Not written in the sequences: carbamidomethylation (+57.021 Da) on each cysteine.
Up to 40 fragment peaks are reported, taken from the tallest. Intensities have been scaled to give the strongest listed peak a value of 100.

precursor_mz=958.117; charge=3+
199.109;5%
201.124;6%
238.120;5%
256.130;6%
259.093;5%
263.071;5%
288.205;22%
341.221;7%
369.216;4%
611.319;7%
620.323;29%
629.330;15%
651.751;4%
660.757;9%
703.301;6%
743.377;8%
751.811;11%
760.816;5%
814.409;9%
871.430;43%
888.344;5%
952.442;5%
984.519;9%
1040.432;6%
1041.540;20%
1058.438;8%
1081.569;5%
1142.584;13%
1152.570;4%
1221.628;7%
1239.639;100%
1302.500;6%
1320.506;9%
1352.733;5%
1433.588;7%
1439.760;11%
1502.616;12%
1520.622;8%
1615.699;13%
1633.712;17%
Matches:
#1 EESSSGSSHAVM[Oxidation]DISLPTGIGANPEDLR - near certain, 99%
Theoretical neutral mass: 2871.3192 Da
Bonds covered: 15 of 27
From protein: Complement C5 (C5, A0A9L0RMF3)
Organism: Equus caballus
Residues whose order the peaks leave open: S3-H9, A10-V11, M12-D13, P24-D26, L27-R28
Fragment assignments:
internal PT	199.109
internal IS	201.124
internal PTG-H2O	238.120
internal PTG	256.130
b2	259.093
internal M[Oxidation]D	263.071
y2	288.205
internal LPTG	369.216
y5-H2O	611.319
y12 2+	620.323
y5	629.330
b13-H2O 2+	651.751
b13 2+	660.757
y6	743.377
b15-H2O 2+	751.811
b15 2+	760.816
y7	814.409
y8	871.430
b9	888.344
precursor-NH3 3+	952.442
y9	984.519
b11-H2O	1040.432
y10	1041.540
b11	1058.438
y11	1142.584
y12-H2O	1221.628
y12	1239.639
b13-H2O	1302.500
b13	1320.506
y13	1352.733
b14	1433.588
y14	1439.760
b15-H2O	1502.616
b15	1520.622
b16-H2O	1615.699
b16	1633.712

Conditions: In terms of species, the sample is from Equus caballus. Conditions of this sample: material: airway mucus from bronchoalveolar lavage fluid; extract: Alcian Blue precipitated mucus pellet, FASP tryptic digest. The enzyme used for digestion was trypsin. Fragment spectra were generated by HCD and measured on Q Exactive HF.